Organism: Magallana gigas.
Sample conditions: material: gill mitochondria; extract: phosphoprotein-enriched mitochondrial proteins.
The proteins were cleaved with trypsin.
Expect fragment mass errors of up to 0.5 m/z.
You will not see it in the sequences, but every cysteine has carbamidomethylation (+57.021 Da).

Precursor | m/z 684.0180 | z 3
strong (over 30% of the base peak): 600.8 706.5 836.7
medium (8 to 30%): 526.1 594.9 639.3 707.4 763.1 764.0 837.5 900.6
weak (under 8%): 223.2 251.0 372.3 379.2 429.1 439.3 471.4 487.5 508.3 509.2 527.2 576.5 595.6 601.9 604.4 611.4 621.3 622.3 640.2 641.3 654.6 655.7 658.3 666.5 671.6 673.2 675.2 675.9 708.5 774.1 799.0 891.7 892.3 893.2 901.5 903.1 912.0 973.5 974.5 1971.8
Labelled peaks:
973.5	y8
706.5	y12++
471.4	y12+++
763.1	y13++ +I
836.7	y14++ +F
900.6	y15++ +Q
251.0	b2 +SY
379.2	b3 +Q
526.1	b4 +F
639.3	b5 +I
891.7	y15-H2O++
594.9	y15-H2O+++
508.3	b4-H2O
621.3	b5-H2O
223.2	a2
600.8	y10++ or y15+++
527.2	b4 isotope
640.2	b5 isotope
974.5	y8 isotope
Best hit: SYQFIPDLLPTFQTSHR
ID confidence: 90%
Modified residues: none | Molecular formula: C95H140N24O27 | Theoretical neutral mass: 2049.0320 Da | Share of listed intensity explained: 76% | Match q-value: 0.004 | Protein match: Uncharacterized protein (A0A8W8IGH8) | Taxon: Magallana gigas | Measured neutral mass: 2049.032 Da | Residues whose order the peaks leave open: S1-Y2, P6-L9, P10-R17